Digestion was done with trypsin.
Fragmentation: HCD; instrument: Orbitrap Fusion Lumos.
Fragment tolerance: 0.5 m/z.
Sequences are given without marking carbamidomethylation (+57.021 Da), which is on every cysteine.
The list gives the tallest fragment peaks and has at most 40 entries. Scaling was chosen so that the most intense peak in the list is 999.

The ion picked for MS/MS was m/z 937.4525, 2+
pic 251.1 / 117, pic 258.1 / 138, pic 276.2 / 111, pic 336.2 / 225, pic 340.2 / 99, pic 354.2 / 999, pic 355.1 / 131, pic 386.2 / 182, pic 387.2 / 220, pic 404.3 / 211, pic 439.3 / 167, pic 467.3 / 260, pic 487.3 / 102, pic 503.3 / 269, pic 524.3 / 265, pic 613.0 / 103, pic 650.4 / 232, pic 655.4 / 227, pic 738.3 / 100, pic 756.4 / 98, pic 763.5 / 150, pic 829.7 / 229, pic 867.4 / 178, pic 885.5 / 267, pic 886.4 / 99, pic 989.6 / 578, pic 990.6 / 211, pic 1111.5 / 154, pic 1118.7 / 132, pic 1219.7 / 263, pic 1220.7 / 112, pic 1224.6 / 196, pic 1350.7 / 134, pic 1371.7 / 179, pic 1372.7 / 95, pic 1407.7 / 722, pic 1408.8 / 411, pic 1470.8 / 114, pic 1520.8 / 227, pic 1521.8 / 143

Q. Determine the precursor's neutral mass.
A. 1872.890 Da [(m/z − 1.00728) × 2].

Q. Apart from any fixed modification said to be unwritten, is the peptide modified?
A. No, none to report.

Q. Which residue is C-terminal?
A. Lysine (K).

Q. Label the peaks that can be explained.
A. 276.2 = y2, 404.3 = y3, 503.3 = y4, 650.4 = y5, 763.5 = y6, 989.6 = y8, 1118.7 = y9, 1219.7 = y10, 1350.7 = y11, 1407.7 = y12, 1520.8 = y13, 829.7 = y14 2+, 354.2 = b3, 467.3 = b4, 524.3 = b5, 655.4 = b6, 756.4 = b7, 885.5 = b8, 1111.5 = b10, 1224.6 = b11, 613.0 = b11 2+, 1371.7 = b12, 1470.8 = b13, 258.1 = y2-H2O, 386.2 = y3-H2O, 387.2 = y3-NH3, 336.2 = b3-H2O, 738.3 = b7-H2O, 867.4 = b8-H2O, 439.3 = a4, 355.1 = b3 M+1, 886.4 = b8 M+1, 990.6 = y8 M+1, 1220.7 = y10 M+1, 1372.7 = b12 M+1, 1408.8 = y12 M+1, 1521.8 = y13 M+1

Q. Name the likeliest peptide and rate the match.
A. TDHLGMTEPELFVQEK, very strong, 99%

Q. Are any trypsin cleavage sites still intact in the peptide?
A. The peptide contains none.